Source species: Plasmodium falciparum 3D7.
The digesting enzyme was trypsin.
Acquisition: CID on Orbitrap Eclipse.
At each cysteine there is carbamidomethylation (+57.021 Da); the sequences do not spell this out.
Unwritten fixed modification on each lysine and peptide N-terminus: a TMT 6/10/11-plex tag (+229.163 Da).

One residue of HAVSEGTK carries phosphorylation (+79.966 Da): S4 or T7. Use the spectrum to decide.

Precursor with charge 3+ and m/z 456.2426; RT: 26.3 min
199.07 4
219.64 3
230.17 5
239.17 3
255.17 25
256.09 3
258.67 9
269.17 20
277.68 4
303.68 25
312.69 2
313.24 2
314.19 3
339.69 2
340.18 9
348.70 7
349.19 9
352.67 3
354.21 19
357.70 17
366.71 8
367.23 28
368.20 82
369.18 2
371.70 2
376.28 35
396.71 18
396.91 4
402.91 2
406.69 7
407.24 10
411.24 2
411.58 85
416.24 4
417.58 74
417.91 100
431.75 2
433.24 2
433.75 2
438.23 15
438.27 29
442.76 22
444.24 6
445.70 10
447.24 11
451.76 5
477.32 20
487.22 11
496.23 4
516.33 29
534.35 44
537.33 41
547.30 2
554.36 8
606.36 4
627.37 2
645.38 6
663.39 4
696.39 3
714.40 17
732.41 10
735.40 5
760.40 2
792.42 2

The modification sits at S4, so the peptide is HAVS(+79.97)EGTK. The fragment evidence, b6^2 at 445.70, y2 at 477.32 and y3 at 534.35, agrees with S4 but not with T7.

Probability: 0.99
Peak annotations:
b5-H3PO4^2 368.20
y3 534.35
b3 537.33
y1 376.28
b2 438.27
y3-H2O 516.33
b1 367.23
b4-H3PO4^2 303.68
y2 477.32
b3^2 269.17
b6-H3PO4^2 396.71
b7-H3PO4^2 447.24
b7-H2O^2 487.22
y5-H3PO4 732.41
b6^2 445.70
y3-H2O^2 258.67
y5-H3PO4^2 366.71
y5-H2O^2 406.69
y4-H2O 645.38
cleaved tag 230.17
y7-H3PO4^2 451.76
b5-H3PO4 735.40
b4-H3PO4 606.36
b7^2 496.23
y4 663.39
y6-H3PO4^2 416.24
y2^2 239.17
b4^2 352.67
b2^2 219.64
b6-H3PO4 792.42